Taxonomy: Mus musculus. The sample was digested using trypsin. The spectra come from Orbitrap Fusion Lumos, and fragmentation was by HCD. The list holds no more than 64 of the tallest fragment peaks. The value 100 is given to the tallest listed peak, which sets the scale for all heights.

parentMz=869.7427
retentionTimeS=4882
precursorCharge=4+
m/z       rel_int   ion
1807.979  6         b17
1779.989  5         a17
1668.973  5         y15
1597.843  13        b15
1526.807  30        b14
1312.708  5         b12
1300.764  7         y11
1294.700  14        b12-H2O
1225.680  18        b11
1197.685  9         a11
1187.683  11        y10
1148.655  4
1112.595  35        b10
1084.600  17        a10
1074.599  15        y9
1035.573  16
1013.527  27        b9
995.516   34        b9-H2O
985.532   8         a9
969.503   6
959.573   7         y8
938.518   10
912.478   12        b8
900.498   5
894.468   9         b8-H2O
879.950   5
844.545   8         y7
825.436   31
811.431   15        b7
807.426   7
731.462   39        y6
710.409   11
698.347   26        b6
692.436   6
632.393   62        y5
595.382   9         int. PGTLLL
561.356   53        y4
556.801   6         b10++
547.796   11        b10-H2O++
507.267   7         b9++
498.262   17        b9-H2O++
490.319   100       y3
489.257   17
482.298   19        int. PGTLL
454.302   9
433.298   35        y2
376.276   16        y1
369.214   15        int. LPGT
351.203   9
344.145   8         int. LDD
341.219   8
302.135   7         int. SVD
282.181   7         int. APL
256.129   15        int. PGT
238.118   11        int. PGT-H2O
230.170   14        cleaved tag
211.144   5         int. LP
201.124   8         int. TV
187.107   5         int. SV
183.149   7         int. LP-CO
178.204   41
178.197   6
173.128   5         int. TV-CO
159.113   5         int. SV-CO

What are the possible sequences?
SERLPDLTTVISVDAPLPGTLLLDDIVAAGGK[+229.1629] (0.99)

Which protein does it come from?
Medium-chain acyl-CoA ligase ACSF2, mitochondrial (Acsf2, Q8VCW8), residues 207 to 238.

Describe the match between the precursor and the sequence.
Against the calculated m/z of 869.7420, the error is +0.8 ppm.

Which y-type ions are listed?
y1, y2, y3, y4, y5, y6, y7, y8, y9, y10, y11 and y15.

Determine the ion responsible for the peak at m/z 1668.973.
The peak at m/z 1668.973 is y15: the last 15 residues (PGTLLLDDIVAAGGK), charge 1+.